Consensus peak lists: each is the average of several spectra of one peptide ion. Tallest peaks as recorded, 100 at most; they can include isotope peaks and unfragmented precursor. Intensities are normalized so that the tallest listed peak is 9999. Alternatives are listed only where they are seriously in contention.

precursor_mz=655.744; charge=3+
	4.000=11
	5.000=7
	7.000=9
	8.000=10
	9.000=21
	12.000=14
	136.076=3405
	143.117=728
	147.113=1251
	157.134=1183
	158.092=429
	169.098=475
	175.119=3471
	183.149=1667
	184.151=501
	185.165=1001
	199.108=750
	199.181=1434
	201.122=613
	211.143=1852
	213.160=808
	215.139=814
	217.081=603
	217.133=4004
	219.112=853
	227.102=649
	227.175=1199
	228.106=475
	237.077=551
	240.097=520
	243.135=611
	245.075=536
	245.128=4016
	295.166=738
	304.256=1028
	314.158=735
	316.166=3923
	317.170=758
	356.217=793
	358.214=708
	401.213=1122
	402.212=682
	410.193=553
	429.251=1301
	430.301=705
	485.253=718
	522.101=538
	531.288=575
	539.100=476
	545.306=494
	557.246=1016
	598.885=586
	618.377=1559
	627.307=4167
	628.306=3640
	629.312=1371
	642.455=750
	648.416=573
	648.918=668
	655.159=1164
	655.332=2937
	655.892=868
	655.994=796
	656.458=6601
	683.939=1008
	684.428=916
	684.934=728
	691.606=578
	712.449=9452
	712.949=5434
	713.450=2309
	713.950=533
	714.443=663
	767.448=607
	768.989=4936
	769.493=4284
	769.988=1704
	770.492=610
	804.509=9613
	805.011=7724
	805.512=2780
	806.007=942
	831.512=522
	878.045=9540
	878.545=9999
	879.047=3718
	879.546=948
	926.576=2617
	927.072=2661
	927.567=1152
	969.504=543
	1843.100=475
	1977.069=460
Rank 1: IPFALGAVLAVVALWLRR (secure)
PTMs: none; Chemical formula: C96H157N25O19; Calculated monoisotopic mass: 1964.2088 Da; Intensity explained: 66%; Protein: Alpha-ketoglutarate permease (kgtP, P0AEX3); Residues: 199-216; Residues the ladder does not order: L9-R17
Fragment annotation: 175.119 y1+, 598.885 y10++, 648.416 y11++, 683.939 y12++, 712.449 y13++, 768.989 y14++, 804.509 y15++, 878.045 y16++, 926.576 y17++, 211.143 b2+, 358.214 b3+, 429.251 b4+, 158.092 y1-NH3+, 183.149 a2+, 185.165 int. VL-CO, 213.160 int. VL, 217.133 int. PF-CO, 219.112 int. FA, 245.128 int. PF, 316.166 int. PFA, 184.151 a2+ M+1, 317.170 int. PFA M+1, 648.918 y11++ M+1, 712.949 y13++ M+1, 713.450 y13++ M+2, 713.950 y13++ M+3, 769.493 y14++ M+1, 769.988 y14++ M+2, 770.492 y14++ M+3, 805.011 y15++ M+1, 805.512 y15++ M+2, 806.007 y15++ M+3, 878.545 y16++ M+1, 879.047 y16++ M+2, 879.546 y16++ M+3, 927.072 y17++ M+1, 927.567 y17++ M+2

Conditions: Biological source: Escherichia coli. Peptide fragmentation: HCD.